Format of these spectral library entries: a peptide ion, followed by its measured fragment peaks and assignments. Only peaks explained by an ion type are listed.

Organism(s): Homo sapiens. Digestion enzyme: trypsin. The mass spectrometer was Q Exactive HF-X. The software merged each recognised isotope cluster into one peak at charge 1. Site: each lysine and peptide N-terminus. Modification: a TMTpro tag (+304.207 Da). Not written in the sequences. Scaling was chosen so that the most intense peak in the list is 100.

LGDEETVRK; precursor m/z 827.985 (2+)
305.214=6.25 = tag ion;
390.304=2.83 = a1;
418.299=5.50 = b1;
451.321=5.99 = y1;
475.321=1.03 = b2;
590.348=6.09 = b3;
590.396=1.87 = y2-NH3;
607.422=4.82 = y2;
706.490=1.14 = y3;
719.390=1.80 = b4;
807.538=4.54 = y4;
818.983=1.92 = p-H2O^2;
848.432=2.23 = b5;
936.581=3.16 = y5;
949.481=1.69 = b6;
1065.624=20.96 = y6;
1162.635=1.27 = y7-H2O;
1180.650=1.03 = y7;
1204.651=3.75 = b8;
1237.673=8.29 = y8;
1654.964=100.00 = p
Probability: 0.99

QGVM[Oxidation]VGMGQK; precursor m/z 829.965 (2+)
305.214=42.72 = tag ion;
405.277=27.44 = a1;
433.273=85.44 = b1;
451.320=67.31 = y1;
490.294=45.89 = b2;
561.368=86.29 = a3;
562.352=11.83 = y2-NH3;
579.379=13.76 = y2;
589.363=75.92 = b3;
636.400=58.53 = y3;
672.400=49.12 = b4-CH4SO;
736.398=32.04 = b4;
767.441=21.39 = y4;
771.469=38.56 = b5-CH4SO;
807.476=6.33 = a5;
824.462=100.00 = y5;
835.467=13.07 = b5;
892.488=15.28 = b6;
906.505=6.49 = y6-NH3;
923.530=38.10 = y6;
959.530=22.96 = b7-CH4SO;
1006.568=54.84 = y7-CH4SO;
1016.551=12.46 = b8-CH4SO;
1023.529=8.97 = b7;
1070.564=8.28 = y7;
1105.638=6.35 = y8-CH4SO;
1144.608=18.09 = b9-CH4SO;
1162.659=40.51 = y9-CH4SO;
1226.655=8.22 = y9
Probability: 0.99

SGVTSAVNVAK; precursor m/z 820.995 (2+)
305.214=28.37 = tag ion;
364.252=4.92 = a1;
392.247=17.46 = b1;
449.269=15.07 = b2;
451.321=51.57 = y1;
520.343=18.46 = a3;
522.358=44.12 = y2;
548.338=31.24 = b3;
621.426=18.48 = y3;
649.385=21.42 = b4;
708.424=4.14 = a5;
718.407=7.45 = b5-H2O;
735.470=38.84 = y4;
736.418=21.74 = b5;
779.459=8.89 = a6;
789.443=12.03 = b6-H2O;
807.455=44.61 = b6;
811.991=4.18 = p-H2O^2;
834.538=15.68 = y5;
878.530=4.17 = a7;
905.576=6.30 = y6;
906.522=39.29 = b7;
992.614=9.33 = y7;
1020.565=45.32 = b8;
1091.639=4.35 = a9;
1093.657=14.20 = y8;
1119.635=33.22 = b9;
1190.671=16.59 = b10;
1249.751=4.43 = y10;
1640.987=100.00 = p
Probability: 0.99

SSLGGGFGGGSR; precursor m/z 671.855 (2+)
112.087=6.79 = imm. R-NH3;
120.081=19.30 = imm. F;
158.093=8.85 = y1-NH3;
175.119=24.11 = y1;
245.124=4.87 = y2-NH3;
302.146=4.79 = y3-NH3;
305.214=6.89 = tag ion;
359.167=4.91 = y4-NH3;
364.251=2.45 = a1;
376.194=3.51 = y4;
392.247=5.80 = b1;
416.189=5.16 = y5-NH3;
433.216=4.55 = y5;
479.280=6.16 = b2;
564.368=2.33 = a3;
580.282=2.60 = y6;
592.362=3.96 = b3;
637.305=3.09 = y7;
649.384=2.50 = b4;
662.850=5.12 = p-H2O^2;
694.327=4.42 = y8;
706.407=2.75 = b5;
734.322=4.46 = y9-NH3;
751.349=13.32 = y9;
763.430=12.86 = b6;
864.432=5.65 = y10;
882.504=3.80 = a7;
910.497=4.19 = b7;
951.464=12.71 = y11;
1342.704=100.00 = p
Probability: 0.99

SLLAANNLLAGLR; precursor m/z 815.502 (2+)
112.087=6.02 = imm. R-NH3;
158.093=10.52 = y1-NH3;
175.119=53.21 = y1;
271.177=5.39 = y2-NH3;
288.203=4.86 = y2;
305.214=21.34 = tag ion;
328.198=6.07 = y3-NH3;
342.177=4.79 = internal NNL;
345.226=10.84 = y3;
364.252=6.39 = a1;
392.247=45.28 = b1;
399.236=7.27 = y4-NH3;
416.262=13.25 = y4;
477.336=9.87 = a2;
505.331=24.89 = b2;
529.346=8.94 = y5;
590.420=4.66 = a3;
618.416=28.68 = b3;
642.431=11.02 = y6;
689.453=27.94 = b4;
739.447=9.03 = y7-NH3;
756.472=9.55 = y7;
760.491=19.56 = b5;
853.491=7.53 = y8-NH3;
870.517=9.13 = y8;
874.533=15.74 = b6;
941.555=22.39 = y9;
988.575=37.71 = b7;
1012.591=35.90 = y10;
1101.661=20.85 = b8;
1125.676=27.51 = y11;
1238.759=22.60 = y12;
1629.998=100.00 = p
Probability: 0.99